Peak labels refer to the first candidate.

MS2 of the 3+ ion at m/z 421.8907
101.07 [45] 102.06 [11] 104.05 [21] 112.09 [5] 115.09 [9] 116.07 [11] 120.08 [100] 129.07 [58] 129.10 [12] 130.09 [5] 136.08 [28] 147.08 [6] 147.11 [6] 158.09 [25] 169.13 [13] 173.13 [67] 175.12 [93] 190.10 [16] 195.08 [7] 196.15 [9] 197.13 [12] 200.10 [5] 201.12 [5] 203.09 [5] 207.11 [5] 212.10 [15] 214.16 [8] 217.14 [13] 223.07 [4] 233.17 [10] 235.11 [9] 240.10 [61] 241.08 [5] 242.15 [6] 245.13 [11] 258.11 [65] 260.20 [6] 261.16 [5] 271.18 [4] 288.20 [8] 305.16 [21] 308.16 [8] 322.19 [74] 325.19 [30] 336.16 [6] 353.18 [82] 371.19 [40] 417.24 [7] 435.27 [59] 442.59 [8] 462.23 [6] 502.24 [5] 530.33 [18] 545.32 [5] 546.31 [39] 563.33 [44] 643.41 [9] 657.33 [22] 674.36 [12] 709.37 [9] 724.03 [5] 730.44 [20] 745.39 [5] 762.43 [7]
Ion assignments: 175.12 [y1+ +R]; 322.19 [y2+ +F]; 435.27 [y3+ +L]; 563.33 [y4+ +Q]; 762.43 [y6+ +AQ]; 258.11 [b2+ +EQ]; 371.19 [b3+ +L]; 502.24 [b4+ +M]; 158.09 [y1-NH3+]; 305.16 [y2-NH3+]; 545.32 [y4-H2O+]; 546.31 [y4-NH3+]; 674.36 [y5-NH3+]; 240.10 [b2-H2O+]; 241.08 [b2-NH3+]; 353.18 [b3-H2O+]; 102.06 [a1+]; 200.10 [int AQ]; 203.09 [int MA]; 214.16 [int QL-CO]; 217.14 [int LM-CO]; 233.17 [int LF-CO]; 242.15 [int QL]; 245.13 [int LM]; 261.16 [int LF]; 101.07 [imm. Q]; 104.05 [imm. M]; 112.09 [imm. R-NH3]; 120.08 [imm. F]
Interpretation: EQLMAQQLFR
Posterior probability: 0.99
Elemental formula: C55H90N16O16S | Error: +4.8 ppm | Intensity explained: 65% | Bonds covered: 7 of 9 | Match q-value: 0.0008

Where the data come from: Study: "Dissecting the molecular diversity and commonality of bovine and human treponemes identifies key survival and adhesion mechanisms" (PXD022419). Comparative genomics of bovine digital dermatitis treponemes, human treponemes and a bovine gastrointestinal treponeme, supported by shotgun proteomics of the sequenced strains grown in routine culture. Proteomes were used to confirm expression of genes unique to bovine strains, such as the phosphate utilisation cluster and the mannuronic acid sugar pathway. Sample conditions: organism: Treponema sp. T19; material: cell pellet. The proteins were cleaved with trypsin. Instrument | Q Exactive.